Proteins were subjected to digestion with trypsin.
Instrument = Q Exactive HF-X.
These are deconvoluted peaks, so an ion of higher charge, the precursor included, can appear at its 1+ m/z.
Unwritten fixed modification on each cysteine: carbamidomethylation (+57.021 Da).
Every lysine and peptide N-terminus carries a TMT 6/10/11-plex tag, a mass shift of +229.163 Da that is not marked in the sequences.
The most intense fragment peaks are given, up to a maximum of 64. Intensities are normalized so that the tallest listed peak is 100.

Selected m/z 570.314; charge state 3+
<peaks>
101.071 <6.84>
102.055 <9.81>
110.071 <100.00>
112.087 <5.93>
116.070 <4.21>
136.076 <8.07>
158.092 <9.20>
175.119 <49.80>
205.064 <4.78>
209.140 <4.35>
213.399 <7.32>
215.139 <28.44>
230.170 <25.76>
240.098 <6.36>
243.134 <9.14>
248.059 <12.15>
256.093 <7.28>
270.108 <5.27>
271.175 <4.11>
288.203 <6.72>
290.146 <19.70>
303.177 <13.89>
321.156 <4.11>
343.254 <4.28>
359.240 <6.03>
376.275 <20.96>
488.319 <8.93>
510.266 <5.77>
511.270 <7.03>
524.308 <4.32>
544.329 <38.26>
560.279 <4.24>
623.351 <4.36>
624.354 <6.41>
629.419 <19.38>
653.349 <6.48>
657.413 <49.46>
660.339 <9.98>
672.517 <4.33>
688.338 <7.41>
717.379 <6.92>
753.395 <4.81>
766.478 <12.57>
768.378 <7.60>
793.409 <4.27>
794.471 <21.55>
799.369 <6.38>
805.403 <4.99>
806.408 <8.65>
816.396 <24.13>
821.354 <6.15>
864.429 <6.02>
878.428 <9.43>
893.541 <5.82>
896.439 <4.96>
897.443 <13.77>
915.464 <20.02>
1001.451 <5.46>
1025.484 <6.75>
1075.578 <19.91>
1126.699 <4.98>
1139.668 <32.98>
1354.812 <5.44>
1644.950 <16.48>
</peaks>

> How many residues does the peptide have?
Its length is 12 residues.

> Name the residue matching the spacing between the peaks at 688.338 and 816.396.
Measured gap 128.058 versus residue mass 128.059: a match to glutamine (Q).

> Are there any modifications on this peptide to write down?
No, there is none to report.

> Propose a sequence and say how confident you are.
LSNLHVQQQEQR
Confidence: secure

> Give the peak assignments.
imm. H = 110.071, y1 = 175.119, b4 = 657.413, b3 = 544.329, tag ion = 230.170, y6 = 816.396, b5 = 794.471, y7 = 915.464, a4 = 629.419, y2 = 303.177, a5 = 766.478, imm. E = 102.055, y1-NH3 = 158.092, y5 = 688.338, imm. Q = 101.071, y6-NH3 = 799.369, imm. R-NH3 = 112.087, b6 = 893.541, b1 = 343.254, y4 = 560.279

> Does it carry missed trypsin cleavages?
No site was missed.

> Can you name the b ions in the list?
b1, b3, b4, b5 and b6.

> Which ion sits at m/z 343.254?
m/z 343.254 is identified as b1, representing the first residue (L), charge 1+.